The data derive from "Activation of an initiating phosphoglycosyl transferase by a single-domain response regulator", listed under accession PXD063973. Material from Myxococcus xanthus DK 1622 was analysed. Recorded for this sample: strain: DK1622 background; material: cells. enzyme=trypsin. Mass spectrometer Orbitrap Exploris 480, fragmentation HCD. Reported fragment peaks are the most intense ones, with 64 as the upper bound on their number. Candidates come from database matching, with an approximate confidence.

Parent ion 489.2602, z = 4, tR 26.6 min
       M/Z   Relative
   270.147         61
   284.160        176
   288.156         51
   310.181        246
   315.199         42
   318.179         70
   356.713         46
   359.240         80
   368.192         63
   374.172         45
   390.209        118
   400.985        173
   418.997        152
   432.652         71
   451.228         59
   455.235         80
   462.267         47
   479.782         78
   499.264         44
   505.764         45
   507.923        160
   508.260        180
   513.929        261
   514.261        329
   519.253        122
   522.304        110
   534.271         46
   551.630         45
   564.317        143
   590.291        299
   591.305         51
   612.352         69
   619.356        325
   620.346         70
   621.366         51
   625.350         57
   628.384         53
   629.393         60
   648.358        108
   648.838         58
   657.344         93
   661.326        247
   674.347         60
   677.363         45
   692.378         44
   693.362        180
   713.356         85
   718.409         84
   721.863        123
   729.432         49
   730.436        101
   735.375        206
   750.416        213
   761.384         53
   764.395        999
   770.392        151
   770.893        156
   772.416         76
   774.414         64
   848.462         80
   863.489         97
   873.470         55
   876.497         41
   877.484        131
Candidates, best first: {"STILPEFVGHTFAVHNGK": "99%"}
Elemental formula: C90H136N24O25
Calculated mass: 1953.0108 Da
Intensity explained: 25%
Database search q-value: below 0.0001
Protein match: Small ribosomal subunit protein uS19 (rpsS, Q1D771)
Position in protein: 38-55
Protein's organism: Myxococcus xanthus
Measured neutral mass: 1953.012 Da
Order not fixed by the main ion series: S1-I3, F7-V8, A13-V14, N16-K18
Annotated peaks:
| m/z | ion |
|---|---|
| 284.160 | b3-H2O |
| 318.179 | y3 |
| 455.235 | y4 |
| 505.764 | y9^2+ |
| 513.929 | y14^3+ |
| 514.261 | y14^3+ iso1 |
| 534.271 | y10^2+ |
| 551.630 | y15^3+ |
| 625.350 | y6 |
| 648.838 | y12-NH3^2+ |
| 657.344 | y12^2+ |
| 713.356 | y13-NH3^2+ |
| 721.863 | y13^2+ |
| 761.384 | y14-H2O^2+ |
| 770.392 | y14^2+ |
| 770.893 | y14^2+ iso1 |
| 772.416 | y7 |
| 873.470 | y8 |
Further peaks fit a co-eluting peptide: ALGHQLDLPYLAR/3 at m/z 489.61, with y3 359.240, y4 522.304, y5 619.356, b8 848.462